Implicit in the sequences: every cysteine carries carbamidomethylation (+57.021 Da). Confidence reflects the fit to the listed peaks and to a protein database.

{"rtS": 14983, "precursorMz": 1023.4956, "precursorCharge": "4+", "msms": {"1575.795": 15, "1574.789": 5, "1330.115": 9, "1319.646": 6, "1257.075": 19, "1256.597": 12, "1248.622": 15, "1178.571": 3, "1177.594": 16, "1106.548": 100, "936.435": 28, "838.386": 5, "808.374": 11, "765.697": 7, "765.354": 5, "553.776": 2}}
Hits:
1. CAGFIHKGNEGVMVGGDAAPELTEAFLAAAPSIAEAYEAR [60%]
2. another sequence or form [40%]
Precursor neutral mass: 4089.953 Da
What each peak is: 1106.548 (y10), 553.776 (y10++), 1177.594 (y11), 1248.622 (y12), 1319.646 (y13), 936.435 (b19++), 1256.597 (b25++), 1330.115 (b26++)

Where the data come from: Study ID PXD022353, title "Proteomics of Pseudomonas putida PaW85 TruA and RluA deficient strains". Biological source: Pseudomonas putida KT2440. Digestion: trypsin. Note that the instrument was LTQ Orbitrap XL.